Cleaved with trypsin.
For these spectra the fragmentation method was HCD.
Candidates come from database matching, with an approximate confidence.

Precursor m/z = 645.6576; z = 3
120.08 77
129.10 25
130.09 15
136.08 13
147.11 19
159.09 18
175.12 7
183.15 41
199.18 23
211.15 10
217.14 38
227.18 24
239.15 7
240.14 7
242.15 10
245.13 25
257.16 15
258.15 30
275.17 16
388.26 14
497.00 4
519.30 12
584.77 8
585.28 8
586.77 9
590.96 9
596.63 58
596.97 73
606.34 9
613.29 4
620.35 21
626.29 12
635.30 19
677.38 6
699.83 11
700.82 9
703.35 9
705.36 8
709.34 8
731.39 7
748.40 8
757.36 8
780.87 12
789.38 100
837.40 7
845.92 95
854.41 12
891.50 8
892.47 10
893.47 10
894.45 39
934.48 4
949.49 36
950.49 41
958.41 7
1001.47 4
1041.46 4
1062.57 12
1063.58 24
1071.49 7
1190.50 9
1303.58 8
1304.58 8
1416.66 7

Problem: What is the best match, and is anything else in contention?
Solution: FPIGDREGEWQTMIQK, almost certain

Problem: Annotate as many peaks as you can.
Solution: 147.11 -> y1 | 275.17 -> y2 | 388.26 -> y3 | 519.30 -> y4 | 620.35 -> y5 | 748.40 -> y6 | 934.48 -> y7 | 703.35 -> y11++ | 789.38 -> y13++ | 845.92 -> y14++ | 894.45 -> y15++ | 596.63 -> y15+++ | 245.13 -> b2 | 1001.47 -> b9 | 1416.66 -> b12 | 129.10 -> y1-H2O | 130.09 -> y1-NH3 | 257.16 -> y2-H2O | 258.15 -> y2-NH3 | 731.39 -> y6-NH3 | 780.87 -> y13-NH3++ | 837.40 -> y14-NH3++ | 854.41 -> b8-H2O | 585.28 -> b10-H2O++ | 699.83 -> b12-H2O++ | 217.14 -> a2 | 183.15 -> PI-CO internal | 211.15 -> PI internal | 242.15 -> IQ internal | 120.08 -> F immonium | 159.09 -> W immonium | 596.97 -> y15+++ isotope